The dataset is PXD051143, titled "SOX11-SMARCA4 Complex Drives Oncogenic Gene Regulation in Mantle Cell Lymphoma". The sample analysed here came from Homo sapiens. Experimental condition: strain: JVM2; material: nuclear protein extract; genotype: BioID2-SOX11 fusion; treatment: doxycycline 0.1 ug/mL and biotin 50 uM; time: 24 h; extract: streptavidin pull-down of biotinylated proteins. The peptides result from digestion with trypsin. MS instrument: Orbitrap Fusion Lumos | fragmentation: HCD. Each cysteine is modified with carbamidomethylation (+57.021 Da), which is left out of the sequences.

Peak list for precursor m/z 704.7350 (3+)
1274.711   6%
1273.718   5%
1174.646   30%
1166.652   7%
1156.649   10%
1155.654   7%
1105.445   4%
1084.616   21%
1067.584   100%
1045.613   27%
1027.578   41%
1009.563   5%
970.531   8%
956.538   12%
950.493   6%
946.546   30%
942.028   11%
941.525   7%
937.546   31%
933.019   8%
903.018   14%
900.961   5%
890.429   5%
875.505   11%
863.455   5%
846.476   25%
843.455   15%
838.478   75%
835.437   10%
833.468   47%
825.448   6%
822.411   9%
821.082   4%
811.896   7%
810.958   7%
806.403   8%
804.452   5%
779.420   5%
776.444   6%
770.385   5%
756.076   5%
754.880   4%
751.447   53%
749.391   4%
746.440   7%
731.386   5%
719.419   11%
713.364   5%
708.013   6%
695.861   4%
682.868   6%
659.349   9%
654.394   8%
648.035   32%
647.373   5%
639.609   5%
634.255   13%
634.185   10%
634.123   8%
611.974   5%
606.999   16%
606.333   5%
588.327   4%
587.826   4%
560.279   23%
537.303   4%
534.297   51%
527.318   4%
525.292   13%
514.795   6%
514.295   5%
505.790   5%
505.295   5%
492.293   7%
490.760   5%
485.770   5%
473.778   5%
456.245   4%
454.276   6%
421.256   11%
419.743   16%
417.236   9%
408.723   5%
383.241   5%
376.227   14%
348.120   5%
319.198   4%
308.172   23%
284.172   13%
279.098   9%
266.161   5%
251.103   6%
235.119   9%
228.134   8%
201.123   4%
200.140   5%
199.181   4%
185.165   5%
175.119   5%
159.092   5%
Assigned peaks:
  200.140 y2-H2O
  201.123 y2-NH3
  308.172 b3
  319.198 y3
  408.723 b8-NH3^2
  417.236 b8^2
  421.256 b4
  473.778 b9^2
  485.770 y10^2
  492.293 b5
  505.295 y5
  514.795 b10-NH3^2
  525.292 y11-H2O^2
  534.297 y11^2
  588.327 b6-H2O
  606.333 b6
  647.373 y7
  648.035 y19^3
  719.419 b7
  746.440 y8
  804.452 b16^2
  810.958 y16^2
  833.468 b8
  846.476 y17^2
  903.018 y18^2
  946.546 b9
  970.531 y10
  1045.613 b10
  1067.584 y11
  1166.652 y12
ID: AVHLANLNLVPHSVAASVTAK
Confidence in the match: confident
Formula: C94H158N28O27; Calculated monoisotopic mass: 2111.1851 Da; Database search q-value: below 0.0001; From protein: Zinc finger protein 592 (ZNF592, Q92610); Species: Homo sapiens; Neutral mass: 2111.183 Da; Stretches of unproven order: A1-V2, H12-S13, S17-V18, T19-K21